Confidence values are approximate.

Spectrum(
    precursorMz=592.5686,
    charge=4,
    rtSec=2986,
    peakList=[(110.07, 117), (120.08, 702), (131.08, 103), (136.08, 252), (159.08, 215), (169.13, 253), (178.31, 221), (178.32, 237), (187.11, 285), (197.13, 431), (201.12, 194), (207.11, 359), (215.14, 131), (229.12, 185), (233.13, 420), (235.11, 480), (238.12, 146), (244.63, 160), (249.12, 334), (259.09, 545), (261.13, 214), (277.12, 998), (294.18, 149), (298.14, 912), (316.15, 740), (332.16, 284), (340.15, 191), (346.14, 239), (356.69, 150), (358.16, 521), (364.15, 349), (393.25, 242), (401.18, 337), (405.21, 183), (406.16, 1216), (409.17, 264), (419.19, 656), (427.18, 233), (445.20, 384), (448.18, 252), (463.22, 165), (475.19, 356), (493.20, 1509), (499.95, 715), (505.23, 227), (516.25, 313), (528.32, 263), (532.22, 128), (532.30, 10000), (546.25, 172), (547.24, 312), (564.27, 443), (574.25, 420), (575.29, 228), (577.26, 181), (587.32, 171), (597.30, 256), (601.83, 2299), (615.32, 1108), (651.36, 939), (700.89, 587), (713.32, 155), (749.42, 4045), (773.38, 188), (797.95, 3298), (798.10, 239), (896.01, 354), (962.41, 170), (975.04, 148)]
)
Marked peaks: y10(2+) 601.83, y11(2+) 651.36, y12(2+) 700.89, y13(2+) 749.42, y13(3+) 499.95, y14(2+) 797.95, y14(3+) 532.30, y16(2+) 896.01, y18(2+) 975.04, b2 159.08, b4 419.19, b6 577.26, b8 773.38, b3-H2O 238.12, b4-H2O 401.18, a2 131.08, internal-PV-CO 169.13, internal-PV 197.13, internal-VE-CO 201.12, internal-YA-CO 207.11, internal-VE 229.12, internal-PY-CO 233.13, internal-YA 235.11, internal-PY 261.13, internal-PVP 294.18, internal-PYA 332.16, internal-VPPV 393.25, internal-PYASP 516.25, internal-PYASPV 615.32, H immonium 110.07, Y immonium 136.08
First choice: ASPYASPVPPVVPPRPHVEQSR, probability 0.90
Molecular formula: C107H167N31O30
Calculated monoisotopic mass: 2366.2495 Da
Precursor mass error: -1.8 ppm
Matched intensity: 67%
Backbone bonds with an ion: 8 of 21
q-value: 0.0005
Observed mass: 2366.245 Da

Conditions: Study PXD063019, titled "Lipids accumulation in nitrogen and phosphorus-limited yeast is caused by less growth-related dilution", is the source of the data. Species in the dataset: Yarrowia lipolytica and Rhodotorula toruloides. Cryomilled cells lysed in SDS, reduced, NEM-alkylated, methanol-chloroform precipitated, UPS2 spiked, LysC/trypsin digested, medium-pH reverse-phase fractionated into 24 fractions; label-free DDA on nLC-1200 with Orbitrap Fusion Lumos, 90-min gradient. Experimental condition: strain: IFO0880; material: cells; method: label-free data-dependent acquisition, Orbitrap Fusion Lumos. Protease: trypsin. The technique used to fragment the peptides was HCD.